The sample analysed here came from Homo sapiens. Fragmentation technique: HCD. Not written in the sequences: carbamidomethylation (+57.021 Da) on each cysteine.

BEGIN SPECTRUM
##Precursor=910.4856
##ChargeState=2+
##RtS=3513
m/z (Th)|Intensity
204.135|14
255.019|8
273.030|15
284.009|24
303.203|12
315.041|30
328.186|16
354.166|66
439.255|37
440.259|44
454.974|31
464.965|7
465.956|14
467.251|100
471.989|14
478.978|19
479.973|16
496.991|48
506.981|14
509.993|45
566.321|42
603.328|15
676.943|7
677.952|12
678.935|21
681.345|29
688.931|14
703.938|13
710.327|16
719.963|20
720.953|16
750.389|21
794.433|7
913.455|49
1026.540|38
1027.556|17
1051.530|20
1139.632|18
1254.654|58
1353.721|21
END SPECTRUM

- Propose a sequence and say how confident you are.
  [Gln->pyro-Glu]-QELLVDLIYFYHVGK
Confidence: confident, 99%
Not ruled out: none found

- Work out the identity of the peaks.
  204.135 y2; 303.203 y3; 440.259 y4; 603.328 y5; 750.389 y6; 913.455 y7; 1026.540 y8; 1139.632 y9; 1254.654 y10; 1353.721 y11; 354.166 b3; 467.251 b4; 566.321 b5; 681.345 b6; 794.433 b7; 439.255 a4; 328.186 LVD internal